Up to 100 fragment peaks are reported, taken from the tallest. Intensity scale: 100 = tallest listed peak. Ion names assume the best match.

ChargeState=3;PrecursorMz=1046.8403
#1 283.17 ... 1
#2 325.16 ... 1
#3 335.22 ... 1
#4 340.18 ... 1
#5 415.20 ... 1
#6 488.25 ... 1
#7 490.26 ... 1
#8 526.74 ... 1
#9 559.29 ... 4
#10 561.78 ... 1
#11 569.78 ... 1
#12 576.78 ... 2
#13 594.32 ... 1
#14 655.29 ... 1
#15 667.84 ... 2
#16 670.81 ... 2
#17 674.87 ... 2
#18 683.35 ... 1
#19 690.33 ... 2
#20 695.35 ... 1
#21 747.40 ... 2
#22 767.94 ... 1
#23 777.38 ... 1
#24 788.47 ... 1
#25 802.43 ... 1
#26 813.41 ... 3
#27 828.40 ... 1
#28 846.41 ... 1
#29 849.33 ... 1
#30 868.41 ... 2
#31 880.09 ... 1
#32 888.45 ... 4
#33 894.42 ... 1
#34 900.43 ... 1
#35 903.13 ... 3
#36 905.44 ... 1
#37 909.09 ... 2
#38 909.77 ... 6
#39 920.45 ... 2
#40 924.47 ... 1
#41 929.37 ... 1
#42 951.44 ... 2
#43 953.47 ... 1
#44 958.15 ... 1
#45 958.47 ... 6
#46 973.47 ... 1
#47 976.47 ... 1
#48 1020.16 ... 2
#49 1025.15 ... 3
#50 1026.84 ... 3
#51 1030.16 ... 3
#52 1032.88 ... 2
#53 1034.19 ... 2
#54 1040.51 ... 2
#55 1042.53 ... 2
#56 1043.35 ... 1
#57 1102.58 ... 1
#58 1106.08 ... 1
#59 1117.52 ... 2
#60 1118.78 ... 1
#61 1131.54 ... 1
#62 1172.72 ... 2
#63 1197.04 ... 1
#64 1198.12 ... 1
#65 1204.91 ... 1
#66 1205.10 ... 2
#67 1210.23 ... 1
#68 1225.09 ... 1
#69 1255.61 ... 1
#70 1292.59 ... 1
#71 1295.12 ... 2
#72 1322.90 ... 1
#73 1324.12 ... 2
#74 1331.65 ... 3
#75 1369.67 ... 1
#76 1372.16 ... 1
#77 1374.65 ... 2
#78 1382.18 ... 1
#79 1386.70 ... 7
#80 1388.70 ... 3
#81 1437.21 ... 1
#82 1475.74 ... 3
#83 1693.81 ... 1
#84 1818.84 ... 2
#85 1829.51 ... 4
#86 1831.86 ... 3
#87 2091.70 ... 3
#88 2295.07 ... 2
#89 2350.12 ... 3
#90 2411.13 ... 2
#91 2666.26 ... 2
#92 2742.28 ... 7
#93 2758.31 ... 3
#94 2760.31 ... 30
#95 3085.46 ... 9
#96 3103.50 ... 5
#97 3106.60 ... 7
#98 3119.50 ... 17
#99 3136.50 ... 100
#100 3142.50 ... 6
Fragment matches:
- y5, 559.29
- y8, 888.45
- y26-NH3^2+, 1324.12
- y23, 2411.13
- y4, 488.25
- y23-H2O^2+, 1197.04
- y10, 1102.58
- y16-NH3^2+, 828.40
- y24^2+, 1255.61
- y27-H2O^2+, 1372.16
- b12, 1292.59
Assignment: YTLPPGVDPTQVSSSLSPEGTLTVEAPM(ox)PK, carrying an aluminium ion in place of three protons (+23.958 Da) at an undetermined site, probability 0.40 / other, probability 0.60

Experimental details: Sample: Homo sapiens. Recorded for this sample: material: esophageal biopsy. The protease used was trypsin. Acquisition was done on timsTOF Pro 2.